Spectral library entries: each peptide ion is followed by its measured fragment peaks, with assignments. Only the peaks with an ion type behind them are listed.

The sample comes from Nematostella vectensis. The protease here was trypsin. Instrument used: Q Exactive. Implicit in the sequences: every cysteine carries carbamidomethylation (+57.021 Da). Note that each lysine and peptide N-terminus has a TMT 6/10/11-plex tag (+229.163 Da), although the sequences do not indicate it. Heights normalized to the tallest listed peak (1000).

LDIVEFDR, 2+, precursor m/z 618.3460
102.0547 ... 68 Imm-E; 112.0867 ... 95 Imm-R-NH3;
120.0804 ... 328 Imm-F; 158.0916 ... 113 y1-NH3;
175.1181 ... 1000 y1; 201.1224 ... 26 internal-DI-CO;
229.1170 ... 59 internal-DI; 230.1690 ... 396 cleaved tag;
235.1069 ... 26 internal-FD-CO; 263.1012 ... 24 internal-FD;
273.1181 ... 128 y2-NH3; 290.1447 ... 36 y2;
315.2582 ... 87 a1; 328.1845 ... 18 internal-DIV;
343.2525 ... 116 b1; 420.1854 ... 72 y3-NH3;
437.2122 ... 194 y3; 457.2264 ... 16 internal-DIVE;
458.2790 ... 486 b2; 543.3683 ... 42 a3;
549.2269 ... 26 y4-NH3; 566.2542 ... 27 y4;
571.3627 ... 272 b3; 609.3372 ... 51 prec-H2O++;
642.4362 ... 32 a4; 665.3205 ... 64 y5;
670.4306 ... 235 b4; 771.4801 ... 51 a5;
778.4050 ... 301 y6; 799.4724 ... 299 b5;
876.4043 ... 26 y7-NH3; 893.4323 ... 138 y7;
946.5402 ... 43 b6; 1061.5684 ... 166 b7
Assignment confidence: 99%